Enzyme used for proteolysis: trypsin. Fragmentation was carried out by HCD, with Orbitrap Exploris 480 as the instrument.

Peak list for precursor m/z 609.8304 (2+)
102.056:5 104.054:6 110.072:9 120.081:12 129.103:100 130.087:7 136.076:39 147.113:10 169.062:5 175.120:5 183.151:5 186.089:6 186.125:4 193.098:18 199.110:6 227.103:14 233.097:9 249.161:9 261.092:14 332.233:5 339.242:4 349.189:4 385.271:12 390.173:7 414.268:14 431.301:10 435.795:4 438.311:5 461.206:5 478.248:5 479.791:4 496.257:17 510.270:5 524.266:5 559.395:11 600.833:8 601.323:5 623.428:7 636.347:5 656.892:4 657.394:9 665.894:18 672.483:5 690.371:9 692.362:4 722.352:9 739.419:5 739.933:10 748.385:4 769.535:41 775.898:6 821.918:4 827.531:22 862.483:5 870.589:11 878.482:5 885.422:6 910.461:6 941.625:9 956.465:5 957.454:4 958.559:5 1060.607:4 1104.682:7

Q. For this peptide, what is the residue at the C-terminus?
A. Residue: arginine (R).

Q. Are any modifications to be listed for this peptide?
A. None.

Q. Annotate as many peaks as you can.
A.
ion	m/z
y1+ +R	175.12
y6+	827.53
y6++	414.27
y7+ +M	958.56
y7++	479.79
b2+ +EM	261.09
a1+	102.06
a2+	233.10
precursor-H2O++	600.83
precursor-NH3++	601.32
imm. M	104.05

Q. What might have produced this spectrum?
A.
1. EMMPWLKKR, probability 0.95
Looks chimeric with: GYKFPEYATPIKVGKK, charge 3, m/z 609.35; its peaks: y1+ 147.11, y3+ 332.23, b3+ 349.19, y4+ 431.30, b4+ 496.26, y5+ 559.40, y6+ 672.48, b6+ 722.35, y7+ 769.54, b7+ 885.42, y9+ 941.63, y10+ 1104.68